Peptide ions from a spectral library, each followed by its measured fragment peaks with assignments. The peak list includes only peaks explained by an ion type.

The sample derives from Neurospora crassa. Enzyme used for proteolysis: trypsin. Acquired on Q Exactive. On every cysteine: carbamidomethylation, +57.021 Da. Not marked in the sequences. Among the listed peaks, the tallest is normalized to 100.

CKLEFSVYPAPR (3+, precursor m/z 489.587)
<pre>
102.0550  4 "Imm-E"
112.0870  3 "Imm-R-NH3"
120.0810  41 "Imm-F"
136.0760  91 "Imm-Y"
141.1020  6 "internal PA-CO"
158.0920  5 "y(1)-NH3"
169.0970  6 "internal PA"
175.1190  21 "y(1)"
220.6340  17 "y(4) 2+"
243.1330  3 "internal LE"
255.1450  27 "y(2)-NH3"
272.1720  16 "y(2)"
289.1320  5 "b(2)"
343.2090  11 "y(3)"
402.2140  2 "b(3)"
423.2320  2 "y(4)-NH3"
440.2610  100 "y(4)"
586.2950  2 "y(5)-NH3"
603.3240  23 "y(5)"
678.3230  1 "b(5)"
702.3880  3 "y(6)"
747.3470  4 "b(6)-H2O"
765.3500  5 "b(6)"
846.4090  1 "b(7)-H2O"
864.4250  3 "b(7)"
</pre>
How sure: high

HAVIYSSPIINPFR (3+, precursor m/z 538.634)
<pre>
110.0720  54 "Imm-H"
120.0810  100 "Imm-F"
136.0760  66 "Imm-Y"
158.0910  9 "y(1)-NH3"
175.1190  49 "y(1)"
183.1490  42 "internal PI-CO"
200.1390  58 "internal IN-CO"
209.1040  33 "b(2)"
211.1440  26 "internal PI"
217.1350  11 "internal PF-CO"
228.1340  28 "internal IN"
245.1290  8 "internal PF"
290.1610  17 "b(3)-H2O"
308.1710  28 "b(3)"
325.1900  9 "internal INP"
402.2130  16 "y(3)-NH3"
419.2420  46 "y(3)"
421.2560  34 "b(4)"
516.2550  11 "y(4)-NH3"
533.2840  29 "y(4)"
584.3200  12 "b(5)"
646.3670  56 "y(5)"
653.3400  10 "b(6)-H2O"
740.3710  13 "b(7)-H2O"
759.4570  14 "y(6)"
856.5040  27 "y(7)"
</pre>
How sure: high

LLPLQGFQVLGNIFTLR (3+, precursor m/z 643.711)
<pre>
101.0710  22 "Imm-Q"
120.0810  73 "Imm-F"
143.1170  5 "internal LG-CO"
158.0920  6 "y(1)-NH3"
171.1120  6 "internal LG"
172.0720  6 "internal GN"
175.1190  31 "y(1)"
183.1490  21 "internal LP-CO"
185.1650  16 "internal VL-CO"
199.1800  55 "a(2)"
211.1440  15 "internal LP"
213.1600  8 "internal VL"
227.1750  20 "b(2)"
270.1810  15 "internal VLG"
271.1760  6 "y(2)-NH3"
276.1360  6 "internal FQ"
285.1560  11 "internal LGN"
288.2020  6 "y(2)"
333.1560  15 "internal QGF"
339.2020  36 "internal PLQ"
389.2500  20 "y(3)"
396.2250  12 "internal PLQG"
519.2930  5 "y(4)-NH3"
536.3190  57 "y(4)"
649.4030  12 "y(5)"
671.3500  34 "internal PLQGFQ"
763.4440  20 "y(6)"
803.4400  17 "y(7)-NH3"
820.4660  100 "y(7)"
897.5140  7 "b(8)"
916.5320  7 "y(8)-NH3"
933.5490  44 "y(8)"
1032.6200  17 "y(9)"
1160.6870  7 "y(10)"
1364.7740  5 "y(12)"
</pre>
How sure: fairly high

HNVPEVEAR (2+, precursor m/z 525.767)
<pre>
110.0720  100 "Imm-H"
158.0920  4 "y(1)-NH3"
175.1190  27 "y(1)"
227.1020  9 "internal PE"
234.0980  4 "b(2)-H2O"
235.0830  12 "b(2)-NH3"
246.1560  25 "y(2)"
252.1090  48 "b(2)"
326.1710  6 "internal VPE"
333.1670  33 "b(3)-H2O"
334.1490  3 "b(3)-NH3"
351.1770  10 "b(3)"
474.2680  11 "y(4)"
683.3320  6 "y(6)-NH3"
700.3620  56 "y(6)"
799.4300  20 "y(7)"
896.4510  5 "y(8)-NH3"
913.4720  26 "y(8)"
</pre>
How sure: high